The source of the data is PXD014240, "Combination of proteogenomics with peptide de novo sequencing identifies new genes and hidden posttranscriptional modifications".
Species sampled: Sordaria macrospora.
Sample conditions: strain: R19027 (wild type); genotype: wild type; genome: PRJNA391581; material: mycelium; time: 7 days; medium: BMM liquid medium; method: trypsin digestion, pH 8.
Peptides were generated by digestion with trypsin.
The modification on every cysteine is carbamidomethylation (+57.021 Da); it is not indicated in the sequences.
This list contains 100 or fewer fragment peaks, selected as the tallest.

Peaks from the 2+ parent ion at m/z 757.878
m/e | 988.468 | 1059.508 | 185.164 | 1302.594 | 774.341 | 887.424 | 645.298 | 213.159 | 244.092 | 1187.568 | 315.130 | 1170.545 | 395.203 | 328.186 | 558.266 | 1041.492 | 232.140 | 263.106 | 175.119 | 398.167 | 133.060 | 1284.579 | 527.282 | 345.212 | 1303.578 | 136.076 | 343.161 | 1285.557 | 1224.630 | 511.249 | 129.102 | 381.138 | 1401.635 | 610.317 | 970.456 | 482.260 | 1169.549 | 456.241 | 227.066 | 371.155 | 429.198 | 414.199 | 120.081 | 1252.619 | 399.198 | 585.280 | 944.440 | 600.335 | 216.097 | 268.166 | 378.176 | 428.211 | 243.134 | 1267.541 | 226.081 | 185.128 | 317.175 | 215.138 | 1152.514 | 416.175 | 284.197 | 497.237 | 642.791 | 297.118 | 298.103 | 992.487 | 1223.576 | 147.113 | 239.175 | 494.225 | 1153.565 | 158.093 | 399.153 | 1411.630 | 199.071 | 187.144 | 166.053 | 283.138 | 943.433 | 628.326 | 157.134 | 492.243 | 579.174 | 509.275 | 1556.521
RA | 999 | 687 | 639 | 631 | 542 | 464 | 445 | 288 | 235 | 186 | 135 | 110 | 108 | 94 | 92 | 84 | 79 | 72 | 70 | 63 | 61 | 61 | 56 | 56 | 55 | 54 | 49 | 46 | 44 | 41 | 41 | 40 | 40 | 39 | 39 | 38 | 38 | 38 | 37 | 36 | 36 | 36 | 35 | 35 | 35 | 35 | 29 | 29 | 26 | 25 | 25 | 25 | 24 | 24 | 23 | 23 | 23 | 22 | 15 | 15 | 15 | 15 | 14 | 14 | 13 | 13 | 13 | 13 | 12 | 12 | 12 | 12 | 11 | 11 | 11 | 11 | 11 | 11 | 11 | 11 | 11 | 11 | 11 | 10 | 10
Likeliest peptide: LVDQATLESYYGR
How sure: high, 99%
Alternative assignments: nothing close
Calculated mass: 1513.7413 Da; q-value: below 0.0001; Protein: Diphthine methyl ester synthase (SMACR_00801, A0A8S8ZV38); Taxon: Sordaria macrospora; Neutral mass: 1513.741 Da
Annotation:
988.468	y8
1059.508	y9
185.164	a2
1302.594	y11
774.341	y6
887.424	y7
645.298	y5
213.159	b2
244.092	int. DQ
1187.568	y10
315.130	int. DQA
1170.545	y10-NH3
395.203	y3
328.186	b3
558.266	y4
1041.492	y9-H2O
232.140	y2
175.119	y1
1284.579	y11-H2O
527.282	b5
136.076	imm. Y
343.161	int. VDQ
1285.557	y11-NH3
610.317	b6-H2O
970.456	y8-H2O
1169.549	y10-H2O
456.241	b4
414.199	int. VDQA
585.280	y10-H2O^2
600.335	a6
216.097	int. DQ-CO
378.176	y3-NH3
243.134	int. LE
215.138	int. TL
416.175	int. DQAT
642.791	y11-H2O^2
158.093	y1-NH3
187.144	int. TL-CO
628.326	b6
509.275	b5-H2O